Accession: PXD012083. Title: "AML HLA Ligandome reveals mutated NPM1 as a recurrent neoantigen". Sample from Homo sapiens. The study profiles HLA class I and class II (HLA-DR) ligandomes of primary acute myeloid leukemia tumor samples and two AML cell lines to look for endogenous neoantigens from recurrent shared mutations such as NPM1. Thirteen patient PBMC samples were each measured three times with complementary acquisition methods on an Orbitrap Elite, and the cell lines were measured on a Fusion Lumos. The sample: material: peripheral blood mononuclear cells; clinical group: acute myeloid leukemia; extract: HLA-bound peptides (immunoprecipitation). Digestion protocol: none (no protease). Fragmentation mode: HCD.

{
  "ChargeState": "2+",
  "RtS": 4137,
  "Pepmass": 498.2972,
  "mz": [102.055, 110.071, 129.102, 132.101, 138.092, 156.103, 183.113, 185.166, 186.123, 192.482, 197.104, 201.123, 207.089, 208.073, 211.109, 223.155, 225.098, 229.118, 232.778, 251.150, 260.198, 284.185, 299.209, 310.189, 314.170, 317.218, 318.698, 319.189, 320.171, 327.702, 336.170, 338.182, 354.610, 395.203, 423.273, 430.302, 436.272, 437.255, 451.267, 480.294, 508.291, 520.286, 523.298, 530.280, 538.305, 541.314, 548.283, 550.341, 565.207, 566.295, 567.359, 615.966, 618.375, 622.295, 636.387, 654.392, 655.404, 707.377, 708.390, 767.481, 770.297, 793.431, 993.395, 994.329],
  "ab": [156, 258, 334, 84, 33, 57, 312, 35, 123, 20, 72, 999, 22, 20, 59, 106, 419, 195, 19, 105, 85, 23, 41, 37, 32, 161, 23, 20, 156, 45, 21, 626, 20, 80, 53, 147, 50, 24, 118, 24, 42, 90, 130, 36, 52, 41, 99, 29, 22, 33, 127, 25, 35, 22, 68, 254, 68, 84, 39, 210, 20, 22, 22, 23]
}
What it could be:
1) EVISHIGKL (0.99)
Chemical formula: C45H78N12O13 | Monoisotopic mass: 994.5811 Da | Explained intensity: 73% | Bond coverage: 7 of 8 | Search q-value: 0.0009 | Protein match: Syntaxin-18 (STX18, Q9P2W9) | Location: 55-63 | Organism: Homo sapiens
Interpreted peaks: 201.123 [a2]; 338.182 [internal-ISH]; 225.098 [internal-SH]; 110.071 [immonium H]; 654.392 [y6]; 767.481 [y7]; 229.118 [b2]; 317.218 [y3]; 102.055 [a1]; 320.171 [internal-ISH-H2O]; 430.302 [y4]; 567.359 [y5]; 186.123 [internal-GK]; 451.267 [internal-ISHI]; 223.155 [internal-HI-CO]; 251.150 [internal-HI]; 548.283 [b5-H2O]; 260.198 [y2]; 132.101 [y1]; 395.203 [internal-SHIG]; 197.104 [internal-SH-CO]; 636.387 [y6-H2O]; 211.109 [b2-H2O]; 327.702 [y6++]; 299.209 [y3-H2O]; 566.295 [b5]; 550.341 [y5-NH3]; 284.185 [y5++]; 318.698 [y6-H2O++]; 207.089 [internal-SH-H2O]; 319.189 [y6-NH3++]